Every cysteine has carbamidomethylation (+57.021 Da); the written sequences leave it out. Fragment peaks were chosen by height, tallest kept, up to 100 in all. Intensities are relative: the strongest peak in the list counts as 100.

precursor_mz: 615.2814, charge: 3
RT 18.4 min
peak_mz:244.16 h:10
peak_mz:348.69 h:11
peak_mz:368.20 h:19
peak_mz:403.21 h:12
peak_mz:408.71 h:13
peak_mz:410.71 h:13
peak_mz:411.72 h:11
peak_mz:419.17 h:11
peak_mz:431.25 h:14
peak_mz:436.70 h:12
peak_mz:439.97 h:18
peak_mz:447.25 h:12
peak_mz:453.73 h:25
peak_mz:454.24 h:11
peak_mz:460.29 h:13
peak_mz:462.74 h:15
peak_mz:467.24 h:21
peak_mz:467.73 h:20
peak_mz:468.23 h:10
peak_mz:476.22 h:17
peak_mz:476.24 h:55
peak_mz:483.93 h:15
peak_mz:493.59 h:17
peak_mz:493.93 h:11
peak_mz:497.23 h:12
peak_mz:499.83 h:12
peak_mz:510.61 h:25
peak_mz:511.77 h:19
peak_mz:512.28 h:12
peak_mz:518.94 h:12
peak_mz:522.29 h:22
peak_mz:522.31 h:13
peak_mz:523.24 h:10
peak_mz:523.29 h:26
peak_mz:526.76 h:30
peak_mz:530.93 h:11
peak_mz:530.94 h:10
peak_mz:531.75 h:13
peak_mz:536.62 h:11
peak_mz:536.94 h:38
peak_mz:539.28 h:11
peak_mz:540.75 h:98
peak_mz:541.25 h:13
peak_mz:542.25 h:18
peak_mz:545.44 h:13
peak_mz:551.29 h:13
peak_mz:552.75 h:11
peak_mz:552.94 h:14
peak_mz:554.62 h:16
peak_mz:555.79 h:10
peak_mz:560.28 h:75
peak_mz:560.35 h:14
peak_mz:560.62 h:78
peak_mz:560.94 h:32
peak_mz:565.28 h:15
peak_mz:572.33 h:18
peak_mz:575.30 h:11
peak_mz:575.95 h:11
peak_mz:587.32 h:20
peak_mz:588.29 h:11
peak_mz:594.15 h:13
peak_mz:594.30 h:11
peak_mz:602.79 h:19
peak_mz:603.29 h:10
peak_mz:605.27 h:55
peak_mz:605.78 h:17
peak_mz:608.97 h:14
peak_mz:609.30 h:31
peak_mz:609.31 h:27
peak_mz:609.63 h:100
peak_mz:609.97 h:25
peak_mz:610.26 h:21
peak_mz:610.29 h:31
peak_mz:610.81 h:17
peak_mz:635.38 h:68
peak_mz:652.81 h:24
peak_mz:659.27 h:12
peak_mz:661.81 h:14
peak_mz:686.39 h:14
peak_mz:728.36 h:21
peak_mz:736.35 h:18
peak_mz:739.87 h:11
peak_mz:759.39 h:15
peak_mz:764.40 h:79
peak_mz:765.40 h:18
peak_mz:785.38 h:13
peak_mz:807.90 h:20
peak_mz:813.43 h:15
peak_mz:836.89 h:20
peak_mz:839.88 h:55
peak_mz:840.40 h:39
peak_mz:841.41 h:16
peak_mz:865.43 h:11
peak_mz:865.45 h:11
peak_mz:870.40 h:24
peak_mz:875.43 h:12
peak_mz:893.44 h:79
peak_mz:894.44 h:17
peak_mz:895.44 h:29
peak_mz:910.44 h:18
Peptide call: KM[Oxidation]KDTDSEEEIREAF
Assignment confidence: firm, 99%
Other possibilities: none in contention
Explained intensity: 36%
Cleavages seen: 7 of 14
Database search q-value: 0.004
Source protein: Calmodulin-1 (CALM1, P0DP23)
Taxon: Homo sapiens
Precursor neutral mass: 1842.822 Da
Residues whose order the peaks leave open: K1-E8
Assignments: 447.25 = y7++; 476.24 = b8++; 522.29 = y4+; 536.94 = b13+++; 540.75 = b9++; 560.62 = b14+++; 605.27 = b10++; 609.63 = precursor-H2O+++; 635.38 = y5+; 661.81 = b11++; 739.87 = b12++; 764.40 = y6+; 765.40 = y6+ isotope; 839.88 = b14++; 893.44 = y7+; 894.44 = y7+ isotope

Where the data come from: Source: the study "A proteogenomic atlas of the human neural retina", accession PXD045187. In terms of species, the sample is from Homo sapiens. Proteogenomic atlas of the healthy human neural retina, combining long-read RNA sequencing, whole-genome sequencing and shotgun proteomics to find novel transcript and protein isoforms. Neural retina from three donors without visual impairment was digested with several proteases to maximise coverage and searched against a custom database of predicted novel open reading frames. The sample: material: neural retina; clinical group: healthy (no visual impairment). Peptides were produced with chymotrypsin as the protease. The instrument in this experiment was timsTOF Pro 2. Expect fragment mass errors of up to 0.5 m/z.